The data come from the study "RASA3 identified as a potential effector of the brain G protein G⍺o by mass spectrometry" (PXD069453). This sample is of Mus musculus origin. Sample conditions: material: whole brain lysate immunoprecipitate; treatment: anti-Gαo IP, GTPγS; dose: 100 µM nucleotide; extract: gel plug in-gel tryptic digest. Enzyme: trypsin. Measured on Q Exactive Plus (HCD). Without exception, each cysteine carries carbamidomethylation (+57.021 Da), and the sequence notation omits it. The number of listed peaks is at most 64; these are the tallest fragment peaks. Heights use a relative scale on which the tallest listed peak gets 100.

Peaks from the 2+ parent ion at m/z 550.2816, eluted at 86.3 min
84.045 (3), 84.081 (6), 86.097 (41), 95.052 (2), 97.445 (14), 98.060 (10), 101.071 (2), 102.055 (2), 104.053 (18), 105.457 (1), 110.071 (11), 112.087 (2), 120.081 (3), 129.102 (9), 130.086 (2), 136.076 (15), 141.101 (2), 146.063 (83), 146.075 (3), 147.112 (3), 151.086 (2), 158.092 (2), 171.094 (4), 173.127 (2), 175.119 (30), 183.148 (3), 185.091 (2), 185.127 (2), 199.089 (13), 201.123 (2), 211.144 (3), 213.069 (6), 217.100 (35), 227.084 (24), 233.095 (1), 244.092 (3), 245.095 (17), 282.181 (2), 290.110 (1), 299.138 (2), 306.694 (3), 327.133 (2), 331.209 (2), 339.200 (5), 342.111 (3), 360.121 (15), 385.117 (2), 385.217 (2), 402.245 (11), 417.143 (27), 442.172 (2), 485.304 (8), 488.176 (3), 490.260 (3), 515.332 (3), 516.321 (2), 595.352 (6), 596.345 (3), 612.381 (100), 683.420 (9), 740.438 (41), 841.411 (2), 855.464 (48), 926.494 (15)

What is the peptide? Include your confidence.
(+42.01)-MADGAPLAGVR
Probability correct: 85%
Runners-up: none

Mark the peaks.
  86.097 immonium L/I
  104.053 immonium M
  112.087 immonium R-17
  146.063 a1
  158.092 y1-17
  175.119 y1
  183.148 internal PL-28
  185.127 internal LA
  211.144 internal PL
  217.100 a2
  227.084 b2-18
  244.092 internal ADG
  245.095 b2
  282.181 internal APL
  306.694 y6(2+)
  331.209 y3
  339.200 internal GAPL
  342.111 b3-18
  360.121 b3
  385.217 y4-17
  402.245 y4
  417.143 b4
  488.176 b5
  515.332 y5
  595.352 y6-17
  612.381 y6
  683.420 y7
  740.438 y8
  855.464 y9
  926.494 y10

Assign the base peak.
The ion y6 gives the peak at m/z 612.381; it corresponds to the last 6 residues (PLAGVR), charge 1+.

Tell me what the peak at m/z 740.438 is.
The annotation at m/z 740.438 is y8, which stands for the last 8 residues (GAPLAGVR), charge 1+.

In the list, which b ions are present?
b2, b3, b4 and b5.

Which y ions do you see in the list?
y1, y3, y4, y5, y6, y7, y8, y9 and y10.